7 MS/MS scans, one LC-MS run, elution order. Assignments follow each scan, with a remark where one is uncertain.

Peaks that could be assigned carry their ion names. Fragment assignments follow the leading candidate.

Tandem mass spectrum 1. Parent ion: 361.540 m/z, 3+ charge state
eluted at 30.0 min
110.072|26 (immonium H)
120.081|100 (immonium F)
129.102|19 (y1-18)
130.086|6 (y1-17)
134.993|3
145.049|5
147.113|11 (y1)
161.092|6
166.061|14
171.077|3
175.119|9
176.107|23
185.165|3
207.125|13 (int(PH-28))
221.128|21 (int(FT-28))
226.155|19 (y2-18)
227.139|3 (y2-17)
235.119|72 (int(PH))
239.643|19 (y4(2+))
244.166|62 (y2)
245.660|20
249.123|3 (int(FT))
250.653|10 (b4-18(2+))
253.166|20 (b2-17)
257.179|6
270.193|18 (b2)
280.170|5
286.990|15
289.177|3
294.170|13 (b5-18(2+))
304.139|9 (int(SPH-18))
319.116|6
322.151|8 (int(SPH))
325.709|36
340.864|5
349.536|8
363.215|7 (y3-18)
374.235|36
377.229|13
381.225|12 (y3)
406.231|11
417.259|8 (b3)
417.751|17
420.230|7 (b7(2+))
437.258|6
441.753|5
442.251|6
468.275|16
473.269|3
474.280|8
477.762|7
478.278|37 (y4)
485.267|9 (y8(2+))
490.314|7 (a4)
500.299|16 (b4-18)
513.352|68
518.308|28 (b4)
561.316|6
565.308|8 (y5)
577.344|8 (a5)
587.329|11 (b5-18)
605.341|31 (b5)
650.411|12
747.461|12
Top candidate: IRFTSPHPK (0.90)

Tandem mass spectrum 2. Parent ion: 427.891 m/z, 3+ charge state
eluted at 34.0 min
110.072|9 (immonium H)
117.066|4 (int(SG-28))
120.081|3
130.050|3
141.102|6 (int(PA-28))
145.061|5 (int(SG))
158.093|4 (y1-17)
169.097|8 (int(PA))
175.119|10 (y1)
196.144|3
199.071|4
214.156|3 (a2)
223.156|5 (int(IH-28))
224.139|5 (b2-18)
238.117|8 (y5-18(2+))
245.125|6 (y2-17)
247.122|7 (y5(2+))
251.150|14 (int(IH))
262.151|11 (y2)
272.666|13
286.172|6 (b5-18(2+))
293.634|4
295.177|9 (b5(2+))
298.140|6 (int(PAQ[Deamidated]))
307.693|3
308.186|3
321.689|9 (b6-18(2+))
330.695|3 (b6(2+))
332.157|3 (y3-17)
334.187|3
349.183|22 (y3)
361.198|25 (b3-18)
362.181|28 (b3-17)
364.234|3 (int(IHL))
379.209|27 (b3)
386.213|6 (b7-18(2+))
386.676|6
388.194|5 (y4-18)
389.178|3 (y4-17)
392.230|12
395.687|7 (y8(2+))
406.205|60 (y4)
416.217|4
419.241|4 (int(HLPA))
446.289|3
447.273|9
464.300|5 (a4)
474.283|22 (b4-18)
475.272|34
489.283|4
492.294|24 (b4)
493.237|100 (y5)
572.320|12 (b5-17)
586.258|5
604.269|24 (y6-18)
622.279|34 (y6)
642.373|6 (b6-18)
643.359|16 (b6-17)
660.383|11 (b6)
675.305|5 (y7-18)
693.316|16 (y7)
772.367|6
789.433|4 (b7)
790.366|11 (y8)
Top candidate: QIHLPAQ[Deamidated]SGSSR (0.99)

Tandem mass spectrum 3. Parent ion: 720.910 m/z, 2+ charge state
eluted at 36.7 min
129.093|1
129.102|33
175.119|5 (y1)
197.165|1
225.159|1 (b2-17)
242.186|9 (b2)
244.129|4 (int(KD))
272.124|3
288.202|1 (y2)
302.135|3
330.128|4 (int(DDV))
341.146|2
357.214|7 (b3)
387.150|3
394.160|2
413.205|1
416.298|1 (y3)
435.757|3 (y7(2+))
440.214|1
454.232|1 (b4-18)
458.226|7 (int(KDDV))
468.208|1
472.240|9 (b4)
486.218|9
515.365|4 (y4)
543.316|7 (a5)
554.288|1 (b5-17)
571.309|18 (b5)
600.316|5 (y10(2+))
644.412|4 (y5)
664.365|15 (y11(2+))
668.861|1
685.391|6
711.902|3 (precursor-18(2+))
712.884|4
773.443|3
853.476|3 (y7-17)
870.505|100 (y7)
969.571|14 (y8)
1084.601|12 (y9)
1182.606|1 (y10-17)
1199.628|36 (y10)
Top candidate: LKDDVPEEVKLR (0.99)

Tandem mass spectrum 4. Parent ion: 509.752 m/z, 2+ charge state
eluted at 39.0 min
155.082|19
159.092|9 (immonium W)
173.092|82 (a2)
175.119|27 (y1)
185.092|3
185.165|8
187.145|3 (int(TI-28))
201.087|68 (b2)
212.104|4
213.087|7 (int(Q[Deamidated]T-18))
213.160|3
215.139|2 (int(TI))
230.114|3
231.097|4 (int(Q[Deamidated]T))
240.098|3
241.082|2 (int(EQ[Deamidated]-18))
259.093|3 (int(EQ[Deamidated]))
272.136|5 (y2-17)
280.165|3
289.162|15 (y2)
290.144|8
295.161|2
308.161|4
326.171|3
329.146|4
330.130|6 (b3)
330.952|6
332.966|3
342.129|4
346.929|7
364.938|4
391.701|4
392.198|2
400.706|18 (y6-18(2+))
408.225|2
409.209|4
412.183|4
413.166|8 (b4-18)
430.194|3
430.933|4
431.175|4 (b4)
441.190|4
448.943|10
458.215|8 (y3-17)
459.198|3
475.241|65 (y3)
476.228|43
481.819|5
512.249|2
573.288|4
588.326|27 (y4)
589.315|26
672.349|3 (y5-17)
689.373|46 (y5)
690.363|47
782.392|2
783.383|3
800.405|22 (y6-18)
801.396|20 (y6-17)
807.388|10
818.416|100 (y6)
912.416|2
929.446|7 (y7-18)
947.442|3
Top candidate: AEQ[Deamidated]TIWNR (0.70) / AEQTIWN[Deamidated]R (0.30)
These differ only in where the modification sits.

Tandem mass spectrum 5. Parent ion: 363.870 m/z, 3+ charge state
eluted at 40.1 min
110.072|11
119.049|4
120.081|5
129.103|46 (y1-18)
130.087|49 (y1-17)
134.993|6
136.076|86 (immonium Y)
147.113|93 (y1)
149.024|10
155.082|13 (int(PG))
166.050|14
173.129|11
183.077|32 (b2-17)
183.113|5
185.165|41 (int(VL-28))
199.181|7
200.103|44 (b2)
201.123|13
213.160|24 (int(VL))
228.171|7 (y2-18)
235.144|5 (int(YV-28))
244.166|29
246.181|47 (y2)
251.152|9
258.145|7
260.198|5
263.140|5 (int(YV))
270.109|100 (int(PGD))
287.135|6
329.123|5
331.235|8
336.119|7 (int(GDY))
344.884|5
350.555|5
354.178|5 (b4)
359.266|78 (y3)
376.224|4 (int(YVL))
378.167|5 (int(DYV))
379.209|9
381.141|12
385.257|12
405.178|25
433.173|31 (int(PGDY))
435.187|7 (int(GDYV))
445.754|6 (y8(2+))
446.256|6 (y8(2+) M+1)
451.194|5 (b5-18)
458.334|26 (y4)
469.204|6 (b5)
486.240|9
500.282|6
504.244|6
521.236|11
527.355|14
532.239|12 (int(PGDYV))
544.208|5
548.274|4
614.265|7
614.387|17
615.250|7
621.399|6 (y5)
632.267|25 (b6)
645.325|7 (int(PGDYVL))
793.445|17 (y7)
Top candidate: AQPGDYVLVK (0.99)

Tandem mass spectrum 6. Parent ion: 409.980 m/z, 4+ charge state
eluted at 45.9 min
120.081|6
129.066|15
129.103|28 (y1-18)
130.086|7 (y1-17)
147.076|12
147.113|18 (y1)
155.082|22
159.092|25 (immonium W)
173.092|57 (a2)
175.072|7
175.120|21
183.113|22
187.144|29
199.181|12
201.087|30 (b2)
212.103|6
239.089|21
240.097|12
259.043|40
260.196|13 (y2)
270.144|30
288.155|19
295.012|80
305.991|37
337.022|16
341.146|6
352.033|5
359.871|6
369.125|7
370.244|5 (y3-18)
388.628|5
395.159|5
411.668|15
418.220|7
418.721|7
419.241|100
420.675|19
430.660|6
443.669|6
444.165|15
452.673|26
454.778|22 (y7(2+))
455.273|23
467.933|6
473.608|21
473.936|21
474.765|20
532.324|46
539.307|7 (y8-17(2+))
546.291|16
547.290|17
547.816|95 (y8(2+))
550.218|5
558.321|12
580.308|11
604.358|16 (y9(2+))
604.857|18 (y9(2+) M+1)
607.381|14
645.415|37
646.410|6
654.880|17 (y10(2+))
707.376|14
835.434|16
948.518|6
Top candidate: AEQTIWNRLHQLK (0.99)

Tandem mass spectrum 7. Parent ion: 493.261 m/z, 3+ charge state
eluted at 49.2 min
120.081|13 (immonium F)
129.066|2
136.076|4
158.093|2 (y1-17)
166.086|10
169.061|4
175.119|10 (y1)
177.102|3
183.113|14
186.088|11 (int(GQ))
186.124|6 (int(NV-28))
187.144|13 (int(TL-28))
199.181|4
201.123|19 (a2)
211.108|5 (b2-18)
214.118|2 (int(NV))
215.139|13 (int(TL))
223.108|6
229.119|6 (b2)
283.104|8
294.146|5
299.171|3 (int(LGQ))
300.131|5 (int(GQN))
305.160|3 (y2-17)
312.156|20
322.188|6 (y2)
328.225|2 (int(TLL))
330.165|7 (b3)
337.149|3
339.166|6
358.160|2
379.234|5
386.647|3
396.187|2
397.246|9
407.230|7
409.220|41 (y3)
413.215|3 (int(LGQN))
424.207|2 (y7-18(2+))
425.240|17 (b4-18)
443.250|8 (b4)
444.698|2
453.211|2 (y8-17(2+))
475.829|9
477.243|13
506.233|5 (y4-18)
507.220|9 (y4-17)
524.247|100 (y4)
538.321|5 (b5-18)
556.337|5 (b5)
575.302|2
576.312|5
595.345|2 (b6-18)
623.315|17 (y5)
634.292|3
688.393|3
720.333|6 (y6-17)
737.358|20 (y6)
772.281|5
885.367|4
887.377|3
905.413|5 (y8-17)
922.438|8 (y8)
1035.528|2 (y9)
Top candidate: EVTLLGQNVN[Deamidated]SFR (0.99)

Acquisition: The sample under study is from Homo sapiens. Digested with trypsin. For these spectra the fragmentation method was HCD.